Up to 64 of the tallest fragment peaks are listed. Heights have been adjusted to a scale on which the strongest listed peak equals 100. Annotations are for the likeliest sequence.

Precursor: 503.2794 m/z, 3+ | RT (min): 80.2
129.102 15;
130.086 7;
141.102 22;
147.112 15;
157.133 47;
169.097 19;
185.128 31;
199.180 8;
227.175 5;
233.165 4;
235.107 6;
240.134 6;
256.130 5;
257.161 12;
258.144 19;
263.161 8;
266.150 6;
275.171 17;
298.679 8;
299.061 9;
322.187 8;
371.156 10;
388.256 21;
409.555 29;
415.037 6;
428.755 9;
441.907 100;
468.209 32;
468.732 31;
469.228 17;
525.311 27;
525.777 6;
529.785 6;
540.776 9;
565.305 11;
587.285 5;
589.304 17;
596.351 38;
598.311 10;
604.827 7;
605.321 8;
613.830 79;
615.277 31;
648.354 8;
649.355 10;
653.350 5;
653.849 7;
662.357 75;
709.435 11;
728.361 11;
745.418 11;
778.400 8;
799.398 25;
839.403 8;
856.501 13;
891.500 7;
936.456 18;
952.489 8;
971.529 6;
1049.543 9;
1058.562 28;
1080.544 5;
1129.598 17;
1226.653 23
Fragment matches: {"441.91": "y(12)+++", "613.83": "y(11)++", "662.36": "y(12)++", "157.13": "a(2)", "596.35": "y(5)", "468.21": "internal-PPASD", "615.28": "internal-PPASDF", "185.13": "b(2)", "409.56": "y(11)+++", "1058.56": "y(9)", "525.31": "y(4)", "799.40": "b(8)", "1226.65": "y(11)", "141.10": "internal-AP-CO", "388.26": "y(3)", "169.10": "internal-AP", "258.14": "y(2)-NH3", "275.17": "y(2)", "1129.60": "y(10)", "147.11": "y(1)", "129.10": "y(1)-H2O", "856.50": "y(7)", "257.16": "y(2)-H2O", "565.31": "y(10)++", "709.44": "y(6)", "371.16": "internal-PASD", "428.76": "y(7)++", "263.16": "y(4)++", "298.68": "y(5)++", "322.19": "internal-LAH", "605.32": "y(11)-NH3++", "130.09": "y(1)-NH3", "604.83": "y(11)-H2O++", "653.85": "y(12)-NH3++", "529.79": "y(9)++", "971.53": "y(8)", "266.15": "internal-APP", "256.13": "internal-PAS", "653.35": "y(12)-H2O++"}
Possible peptides:
#1 IAPPASDFLAHIQK	very strong
Modifications: none | Formula: C70H110N18O19 | Precursor error: -2.0 ppm | Matched intensity: 78% | Taxon: Homo sapiens | Order not shown by the fragments: I1-A2

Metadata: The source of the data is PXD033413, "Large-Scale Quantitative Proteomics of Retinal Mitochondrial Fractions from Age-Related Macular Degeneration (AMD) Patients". The specimen is from Homo sapiens. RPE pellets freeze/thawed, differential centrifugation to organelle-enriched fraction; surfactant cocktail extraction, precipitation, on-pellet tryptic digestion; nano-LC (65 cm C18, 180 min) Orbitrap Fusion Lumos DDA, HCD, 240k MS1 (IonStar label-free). Sample conditions: material: retinal pigment epithelium, organelle-enriched fraction; clinical group: early AMD (Minnesota Grading System stage 2). Peptides were generated by digestion with trypsin. Data were collected on Orbitrap Fusion Lumos.